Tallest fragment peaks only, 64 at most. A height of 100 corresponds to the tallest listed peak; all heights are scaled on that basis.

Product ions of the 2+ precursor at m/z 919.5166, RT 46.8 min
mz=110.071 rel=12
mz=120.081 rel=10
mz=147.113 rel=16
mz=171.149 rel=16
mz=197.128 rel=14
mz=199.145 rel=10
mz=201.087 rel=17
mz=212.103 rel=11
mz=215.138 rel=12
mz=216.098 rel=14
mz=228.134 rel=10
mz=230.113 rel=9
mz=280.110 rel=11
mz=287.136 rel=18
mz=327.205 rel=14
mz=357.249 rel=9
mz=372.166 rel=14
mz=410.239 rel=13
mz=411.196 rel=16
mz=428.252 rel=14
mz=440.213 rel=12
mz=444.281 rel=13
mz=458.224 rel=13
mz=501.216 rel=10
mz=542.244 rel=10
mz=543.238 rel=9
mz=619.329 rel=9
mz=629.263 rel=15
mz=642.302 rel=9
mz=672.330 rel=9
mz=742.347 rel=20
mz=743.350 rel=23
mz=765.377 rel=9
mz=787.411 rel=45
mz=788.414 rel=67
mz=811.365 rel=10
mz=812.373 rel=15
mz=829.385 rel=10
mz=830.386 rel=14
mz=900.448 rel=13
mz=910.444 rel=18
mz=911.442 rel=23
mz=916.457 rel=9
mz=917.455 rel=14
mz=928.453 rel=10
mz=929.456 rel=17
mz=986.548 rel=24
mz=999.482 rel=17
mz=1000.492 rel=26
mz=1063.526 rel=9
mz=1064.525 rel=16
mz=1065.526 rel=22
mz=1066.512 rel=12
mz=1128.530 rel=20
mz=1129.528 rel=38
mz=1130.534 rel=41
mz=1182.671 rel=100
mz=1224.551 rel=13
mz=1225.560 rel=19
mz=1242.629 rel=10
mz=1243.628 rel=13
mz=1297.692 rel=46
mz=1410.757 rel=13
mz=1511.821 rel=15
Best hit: VVQTLDPVGSGEVLSPLK (confidence 0.99)
Molecular formula: C82H140N20O27 | Error: -0.6 ppm | Intensity explained: 28% | Protein: POF1B actin binding protein (POF1B, A0A3Q1M9P6) | Precursor neutral mass: 1837.019 Da
Ions assigned: 147.11 = y_1 | 171.15 = a_2 | 199.15 = b_2 | 327.21 = b_3 | 357.25 = y_3 | 410.24 = b_4-H2O | 428.25 = b_4 | 444.28 = y_4 | 458.22 = int QTLD | 986.55 = y_10 | 1182.67 = y_12 | 1297.69 = y_13 | 1410.76 = y_14 | 1511.82 = y_15

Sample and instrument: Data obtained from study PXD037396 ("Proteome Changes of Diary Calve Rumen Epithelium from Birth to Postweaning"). Organism: Bos taurus. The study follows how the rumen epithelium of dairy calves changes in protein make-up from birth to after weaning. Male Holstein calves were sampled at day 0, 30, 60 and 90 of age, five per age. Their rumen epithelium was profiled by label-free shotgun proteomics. The proteins were cleaved with trypsin. Fragmentation by HCD; spectra measured on Q Exactive HF.